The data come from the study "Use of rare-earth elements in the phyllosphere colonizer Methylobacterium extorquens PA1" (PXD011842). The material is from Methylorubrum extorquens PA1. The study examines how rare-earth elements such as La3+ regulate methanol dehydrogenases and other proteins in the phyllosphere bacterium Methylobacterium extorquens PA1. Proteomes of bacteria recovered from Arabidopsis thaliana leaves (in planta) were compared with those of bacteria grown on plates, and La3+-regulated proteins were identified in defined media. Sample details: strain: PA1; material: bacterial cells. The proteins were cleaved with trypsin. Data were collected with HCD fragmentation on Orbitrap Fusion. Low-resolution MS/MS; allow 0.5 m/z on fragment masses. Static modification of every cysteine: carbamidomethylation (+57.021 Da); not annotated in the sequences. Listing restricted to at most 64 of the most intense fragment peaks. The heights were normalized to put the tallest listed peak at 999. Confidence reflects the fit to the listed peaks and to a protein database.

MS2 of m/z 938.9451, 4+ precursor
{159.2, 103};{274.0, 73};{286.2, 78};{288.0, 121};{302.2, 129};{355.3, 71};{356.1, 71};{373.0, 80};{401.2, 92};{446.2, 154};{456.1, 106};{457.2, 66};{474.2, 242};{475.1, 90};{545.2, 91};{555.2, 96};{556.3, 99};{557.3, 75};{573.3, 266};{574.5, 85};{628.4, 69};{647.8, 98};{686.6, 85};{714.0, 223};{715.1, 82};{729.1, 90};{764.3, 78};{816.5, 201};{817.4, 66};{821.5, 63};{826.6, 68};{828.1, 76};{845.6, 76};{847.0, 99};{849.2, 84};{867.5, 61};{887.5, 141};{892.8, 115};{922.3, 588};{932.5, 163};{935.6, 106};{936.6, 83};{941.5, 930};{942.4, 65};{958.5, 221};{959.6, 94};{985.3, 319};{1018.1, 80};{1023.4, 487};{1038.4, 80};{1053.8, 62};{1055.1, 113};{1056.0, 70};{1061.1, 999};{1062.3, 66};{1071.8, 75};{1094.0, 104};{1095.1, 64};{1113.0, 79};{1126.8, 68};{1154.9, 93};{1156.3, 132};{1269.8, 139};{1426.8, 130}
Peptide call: TADWVIDMGPEGGDGGGRVVAQGTPEEIAASTASHTGR [high]
Theoretical neutral mass: 3751.7496 Da | Precursor error: +0.4 ppm | Matched intensity: 65% | Backbone bonds with an ion: 16 of 37 | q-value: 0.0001 | Protein match: UvrABC system protein A (uvrA, A0A2N9ALM6) | Location: 940-977 | Organism: Methylorubrum extorquens | Observed mass: 3751.751 Da | Residues the ladder does not order: T1-D3, D7-M8, P10-E11, G13-G15, G16-V20, A21-T24, P25-E27, S31-T32, A33-R38
Fragment ions:
y6 628.4
y8 816.5
y9 887.5
y10 958.5
y11 1071.8
y14 1426.8
y18(2+) 892.8
y23(2+) 1126.8
y26(3+) 828.1
y27(2+) 1269.8
y27(3+) 847.0
y29(3+) 922.3
y32(3+) 1023.4
y33(3+) 1061.1
y34(3+) 1094.0
y35(3+) 1156.3
b3 288.0
b4 474.2
b5 573.3
b6 686.6
b8 932.5
b4-H2O 456.1
b5-H2O 555.2
y30(3+) or y10-NH3 941.5
immonium W 159.2
b4 13C 475.1
b5 13C 574.5
y8 13C 817.4
y10 13C 959.6